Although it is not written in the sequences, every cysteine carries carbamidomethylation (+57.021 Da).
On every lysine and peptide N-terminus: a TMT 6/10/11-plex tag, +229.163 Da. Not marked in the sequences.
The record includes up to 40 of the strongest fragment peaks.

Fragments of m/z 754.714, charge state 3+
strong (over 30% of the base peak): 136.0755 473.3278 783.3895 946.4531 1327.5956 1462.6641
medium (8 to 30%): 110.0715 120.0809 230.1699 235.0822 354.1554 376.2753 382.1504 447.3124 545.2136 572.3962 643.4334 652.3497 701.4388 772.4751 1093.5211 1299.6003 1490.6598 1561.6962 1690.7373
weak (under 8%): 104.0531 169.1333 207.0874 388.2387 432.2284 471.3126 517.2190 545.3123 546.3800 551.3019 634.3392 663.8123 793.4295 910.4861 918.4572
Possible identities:
1. GTYTMYFD[-18.0106]HYAEVPK, probability 85%
2. something else, probability 15%
Modified residues: dehydration on D8
Neutral mass: 2261.120 Da
Order not fixed by the main ion series: G1-T2, D8-H9
Peak assignments: 104.05 -> M immonium, 110.07 -> H immonium, 120.08 -> F immonium, 136.08 -> Y immonium, 207.09 -> int. D[-18.0106]H-CO, 230.17 -> cleaved tag, 235.08 -> int. D[-18.0106]H, 376.28 -> y1+, 382.15 -> int. FD[-18.0106]H, 388.24 -> b2+, 473.33 -> y2+, 545.21 -> int. YFD[-18.0106]H, 551.30 -> b3+, 572.40 -> y3+, 634.34 -> b4-H2O+, 652.35 -> b4+, 701.44 -> y4+, 772.48 -> y5+, 783.39 -> b5+, 918.46 -> a6+, 946.45 -> b6+, 1093.52 -> b7+, 1299.60 -> a9+, 1327.60 -> b9+, 1462.66 -> a10+, 1490.66 -> b10+, 1561.70 -> b11+, 1690.74 -> b12+

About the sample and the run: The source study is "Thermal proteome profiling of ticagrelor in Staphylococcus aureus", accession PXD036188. Taxonomy: Staphylococcus aureus. Experimental condition: tmt mix: ticagrelor doses and temperatures (2D thermal proteome profiling). The digestion used trypsin. The mass spectrometer was Q Exactive.